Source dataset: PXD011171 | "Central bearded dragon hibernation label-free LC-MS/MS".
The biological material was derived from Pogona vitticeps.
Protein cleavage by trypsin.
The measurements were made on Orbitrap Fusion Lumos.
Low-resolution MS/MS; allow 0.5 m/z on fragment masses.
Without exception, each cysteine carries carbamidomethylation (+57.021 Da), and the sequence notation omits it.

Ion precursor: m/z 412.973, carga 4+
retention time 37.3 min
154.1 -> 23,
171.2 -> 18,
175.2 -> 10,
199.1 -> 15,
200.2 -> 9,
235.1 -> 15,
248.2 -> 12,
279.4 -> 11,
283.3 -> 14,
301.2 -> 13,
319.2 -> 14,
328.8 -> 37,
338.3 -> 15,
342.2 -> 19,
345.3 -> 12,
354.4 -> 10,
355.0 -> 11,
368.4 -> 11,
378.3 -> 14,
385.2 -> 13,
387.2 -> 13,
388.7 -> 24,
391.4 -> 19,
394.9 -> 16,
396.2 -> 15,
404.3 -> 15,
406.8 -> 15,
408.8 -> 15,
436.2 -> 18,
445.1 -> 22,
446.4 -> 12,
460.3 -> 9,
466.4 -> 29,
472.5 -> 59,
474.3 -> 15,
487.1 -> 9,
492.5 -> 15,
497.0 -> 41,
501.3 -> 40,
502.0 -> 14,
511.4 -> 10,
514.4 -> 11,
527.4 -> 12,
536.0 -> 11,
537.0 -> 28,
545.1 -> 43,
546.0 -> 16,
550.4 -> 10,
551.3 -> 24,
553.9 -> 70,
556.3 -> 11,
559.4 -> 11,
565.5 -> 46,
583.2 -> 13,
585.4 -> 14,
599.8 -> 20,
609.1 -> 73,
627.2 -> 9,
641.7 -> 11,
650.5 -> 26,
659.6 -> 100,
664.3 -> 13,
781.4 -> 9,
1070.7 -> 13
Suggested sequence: SM[+15.9949]PTSGAIDRVAKATK
Chance of being right: 99%
Runners-up: nothing close
Modified residues: oxidation on M2
Monoisotopic mass: 1647.8614 Da
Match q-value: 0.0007
Precursor neutral mass: 1647.863 Da
Annotation:
mz,ion
248.2,y2
319.2,y3
445.1,y8 2+
501.3,y9 2+
537.0,y10 2+
565.5,y11 2+
609.1,y12 2+
659.6,y13 2+
472.5,y14 3+
781.4,y15 2+
235.1,b2
301.2,y3-H2O
408.8,precursor-H2O 4+